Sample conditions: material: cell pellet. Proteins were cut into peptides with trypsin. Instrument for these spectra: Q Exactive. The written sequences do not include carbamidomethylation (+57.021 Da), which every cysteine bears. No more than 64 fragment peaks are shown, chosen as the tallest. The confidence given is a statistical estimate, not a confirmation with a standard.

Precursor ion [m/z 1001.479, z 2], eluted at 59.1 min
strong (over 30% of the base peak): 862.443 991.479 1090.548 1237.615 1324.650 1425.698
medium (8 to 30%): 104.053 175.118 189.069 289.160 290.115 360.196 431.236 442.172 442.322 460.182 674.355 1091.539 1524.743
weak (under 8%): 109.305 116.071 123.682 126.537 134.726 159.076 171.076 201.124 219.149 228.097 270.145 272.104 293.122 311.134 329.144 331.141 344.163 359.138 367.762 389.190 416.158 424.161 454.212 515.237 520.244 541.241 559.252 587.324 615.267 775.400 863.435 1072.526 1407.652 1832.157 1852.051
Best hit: MGTSTVTSFVESTSGVAAGGR
Match confidence: 99%
Formula: C82H136N24O32S
Theoretical neutral mass: 2000.9473 Da
Matched intensity: 78%
Observed mass: 2000.943 Da
Peptide ends: one end was not made by the enzyme
Identified fragments: imm M at 104.053, int(GT) at 159.076, y1 at 175.118, b2 at 189.069, int(TV) at 201.124, b3-H2O at 272.104, y3 at 289.160, b3 at 290.115, b4-H2O at 359.138, y4 at 360.196, y5 at 431.236, b5-H2O at 460.182, b6-H2O at 559.252, y7 at 587.324, y8 at 674.355, y9 at 775.400, y10 at 862.443, y11 at 991.479, y12-H2O at 1072.526, y12 at 1090.548, y13 at 1237.615, y14 at 1324.650, y15 at 1425.698, y16 at 1524.743